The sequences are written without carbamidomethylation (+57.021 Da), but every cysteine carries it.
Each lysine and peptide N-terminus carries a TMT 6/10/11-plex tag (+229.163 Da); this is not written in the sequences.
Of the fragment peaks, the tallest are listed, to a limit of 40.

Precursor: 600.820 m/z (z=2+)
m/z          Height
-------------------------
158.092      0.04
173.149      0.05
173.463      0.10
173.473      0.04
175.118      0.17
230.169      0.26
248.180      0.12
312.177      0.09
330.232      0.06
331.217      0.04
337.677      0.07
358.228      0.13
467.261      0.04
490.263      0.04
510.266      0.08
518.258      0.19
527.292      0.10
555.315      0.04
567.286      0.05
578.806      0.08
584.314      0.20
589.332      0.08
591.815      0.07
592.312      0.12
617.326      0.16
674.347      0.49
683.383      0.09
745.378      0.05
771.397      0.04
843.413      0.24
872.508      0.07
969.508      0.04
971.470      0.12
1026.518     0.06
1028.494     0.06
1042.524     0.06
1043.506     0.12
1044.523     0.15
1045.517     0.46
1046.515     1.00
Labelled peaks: 175.118 (y1 +R) | 527.292 (y5) | 584.314 (y6 +G) | 683.383 (y7 +V) | 843.413 (y8 +C) | 358.228 (b1 +Q) | 518.258 (b2 +C) | 617.326 (b3 +V) | 674.347 (b4 +G) | 771.397 (b5 +P) | 969.508 (b7 +PT) | 1026.518 (b8 +G) | 158.092 (y1-NH3) | 510.266 (y5-NH3) | 567.286 (y6-NH3) | 330.232 (a1) | 490.263 (a2) | 589.332 (a3) | 591.815 (precursor-H2O++) | 592.312 (precursor-NH3++) | 230.169 (cleaved tag)
ID: QCVGPPTGR
Confidence: almost certain
Close rivals: none close
Modified residues: only the fixed ones
Formula: C47[13C]4H86N15[15N]O15S
Calculated monoisotopic mass: 1199.6284 Da
Matched intensity: 50%
Bond coverage: 7 of 8
Protein match: Mannan endo-1,6-alpha-mannosidase (CTHT_0020800, G0S3F2)
Location: 365-373
Protein's organism: Chaetomium thermophilum
Measured neutral mass: 1199.625 Da
Order not shown by the fragments: P6-T7

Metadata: The sample under study is from Thermochaetoides thermophila. Experimental condition: strain: CGMCC 3.17990; material: mycelium; medium: CCM medium; time: 3 days growth; temperature: 30, 50 and 55 °C mixed in one TMT set; fraction: 10. Digestion of the proteins employed trypsin. These are HCD spectra acquired on Q Exactive Plus.